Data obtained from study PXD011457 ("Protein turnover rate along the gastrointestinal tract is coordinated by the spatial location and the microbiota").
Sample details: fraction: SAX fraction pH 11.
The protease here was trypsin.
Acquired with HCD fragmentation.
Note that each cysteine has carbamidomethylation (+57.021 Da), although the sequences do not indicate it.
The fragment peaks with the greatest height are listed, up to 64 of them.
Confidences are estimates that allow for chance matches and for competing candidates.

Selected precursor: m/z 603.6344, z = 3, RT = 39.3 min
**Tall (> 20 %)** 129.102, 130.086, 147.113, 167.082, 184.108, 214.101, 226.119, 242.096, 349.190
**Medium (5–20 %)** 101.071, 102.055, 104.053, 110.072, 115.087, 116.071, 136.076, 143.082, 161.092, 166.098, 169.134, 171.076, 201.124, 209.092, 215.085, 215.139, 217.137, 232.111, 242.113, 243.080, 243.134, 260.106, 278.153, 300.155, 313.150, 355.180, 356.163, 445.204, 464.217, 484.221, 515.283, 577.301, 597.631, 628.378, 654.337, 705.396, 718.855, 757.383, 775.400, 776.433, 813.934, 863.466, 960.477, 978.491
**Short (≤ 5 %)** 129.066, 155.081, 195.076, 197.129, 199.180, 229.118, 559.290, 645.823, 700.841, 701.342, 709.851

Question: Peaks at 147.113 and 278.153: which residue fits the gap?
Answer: Subtraction gives 131.040, which matches the residue mass of methionine (M) (131.040).

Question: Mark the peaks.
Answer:
m/z 147.113: y1 +K
m/z 278.153: y2 +M
m/z 349.190: y3 +A
m/z 464.217: y4 +D
m/z 577.301: y5 +L
m/z 705.396: y6 +K
m/z 776.433: y7 +A
m/z 863.466: y8 +S
m/z 978.491: y9 +D
m/z 654.337: y12++ +SNK
m/z 718.855: y13++ +E
m/z 775.400: y14++ +L
m/z 260.106: b2 +QM
m/z 129.102: y1-H2O
m/z 130.086: y1-NH3
m/z 559.290: y5-H2O
m/z 960.477: y9-H2O
m/z 645.823: y12-NH3++
m/z 709.851: y13-H2O++
m/z 242.096: b2-H2O
m/z 243.080: b2-NH3
m/z 355.180: b3-H2O
m/z 356.163: b3-NH3
m/z 484.221: b4-H2O
m/z 101.071: a1
m/z 232.111: a2
m/z 597.631: prec-H2O+++
m/z 201.124: internal LD-CO
m/z 215.139: internal LE-CO
m/z 229.118: internal LD
m/z 243.134: internal LE
m/z 300.155: internal LDA
m/z 445.204: internal SNKD
m/z 102.055: Imm-E
m/z 104.053: Imm-M

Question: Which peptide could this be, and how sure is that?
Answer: QMLESNKDSAKLDAMK - 0.99